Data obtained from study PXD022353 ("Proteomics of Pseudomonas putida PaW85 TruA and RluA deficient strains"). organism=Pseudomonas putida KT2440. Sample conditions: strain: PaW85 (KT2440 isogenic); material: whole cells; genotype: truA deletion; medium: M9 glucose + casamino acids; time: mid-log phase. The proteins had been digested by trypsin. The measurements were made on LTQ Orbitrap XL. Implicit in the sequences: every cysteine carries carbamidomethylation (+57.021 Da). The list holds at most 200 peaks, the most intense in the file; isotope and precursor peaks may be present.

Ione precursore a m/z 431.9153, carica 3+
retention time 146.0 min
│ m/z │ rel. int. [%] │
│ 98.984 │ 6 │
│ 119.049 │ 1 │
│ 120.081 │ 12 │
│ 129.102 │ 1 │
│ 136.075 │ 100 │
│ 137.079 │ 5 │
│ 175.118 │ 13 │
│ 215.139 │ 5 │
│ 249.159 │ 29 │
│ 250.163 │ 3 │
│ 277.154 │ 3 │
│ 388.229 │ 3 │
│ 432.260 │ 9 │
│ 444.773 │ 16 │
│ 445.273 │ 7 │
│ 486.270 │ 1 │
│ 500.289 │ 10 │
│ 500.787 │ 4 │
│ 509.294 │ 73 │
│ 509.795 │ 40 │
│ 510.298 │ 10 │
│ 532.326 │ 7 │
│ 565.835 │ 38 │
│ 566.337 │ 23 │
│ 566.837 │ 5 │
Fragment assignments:
m/z 120.081: imm. F
m/z 136.075: imm. Y
m/z 137.079: imm. Y isotope
m/z 175.118: y1+
m/z 249.159: a2+
m/z 250.163: a2+ isotope
m/z 277.154: b2+
m/z 388.229: y6++
m/z 444.773: y7++
m/z 445.273: y7++ isotope
m/z 500.289: y8-H2O++
m/z 500.787: y8-H2O++ isotope
m/z 509.294: y8++
m/z 509.795: y8++ isotope
m/z 510.298: y8++ 2nd isotope
m/z 532.326: y4+
m/z 565.835: y9++
m/z 566.337: y9++ isotope
m/z 566.837: y9++ 2nd isotope
Candidate sequences: {"YLELSRPFLR": "99%"}
Monoisotopic mass: 1292.7241 Da
Error: -0.0 ppm
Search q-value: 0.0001
Taxon: Pseudomonas putida
Order not shown by the fragments: S5-R6, P7-L9